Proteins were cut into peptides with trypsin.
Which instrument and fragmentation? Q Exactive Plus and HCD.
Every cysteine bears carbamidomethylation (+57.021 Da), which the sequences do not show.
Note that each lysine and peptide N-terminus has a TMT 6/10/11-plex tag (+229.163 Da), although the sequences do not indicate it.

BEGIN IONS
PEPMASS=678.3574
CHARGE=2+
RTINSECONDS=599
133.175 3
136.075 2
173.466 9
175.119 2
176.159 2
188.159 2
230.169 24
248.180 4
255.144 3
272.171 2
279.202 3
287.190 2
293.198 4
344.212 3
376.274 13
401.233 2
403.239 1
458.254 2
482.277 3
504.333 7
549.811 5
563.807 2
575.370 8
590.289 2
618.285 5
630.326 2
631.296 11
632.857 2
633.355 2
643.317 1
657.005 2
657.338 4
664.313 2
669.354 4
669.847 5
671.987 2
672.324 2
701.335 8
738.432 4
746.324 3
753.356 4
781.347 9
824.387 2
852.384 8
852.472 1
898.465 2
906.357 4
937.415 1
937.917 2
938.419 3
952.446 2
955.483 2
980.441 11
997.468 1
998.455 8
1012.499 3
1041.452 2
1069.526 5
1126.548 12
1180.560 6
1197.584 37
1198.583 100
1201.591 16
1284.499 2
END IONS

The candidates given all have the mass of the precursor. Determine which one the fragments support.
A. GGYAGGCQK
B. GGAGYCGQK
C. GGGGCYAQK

It's C: GGGGCYAQK.

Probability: 99%
Assignments: immonium Y at 136.075, tag ion at 230.169, b1 at 287.190, b2 at 344.212, y1 at 376.274, b3 at 401.233, b4 at 458.254, y2 at 504.333, y3 at 575.370, a5 at 590.289, b5 at 618.285, precursor-H2O 2+ at 669.354, precursor-NH3 2+ at 669.847, y4 at 738.432, a6 at 753.356, b6 at 781.347, a7 at 824.387, b7 at 852.384, y5 at 898.465, a8 at 952.446, y6 at 955.483, b8 at 980.441, y7 at 1012.499, y8 at 1069.526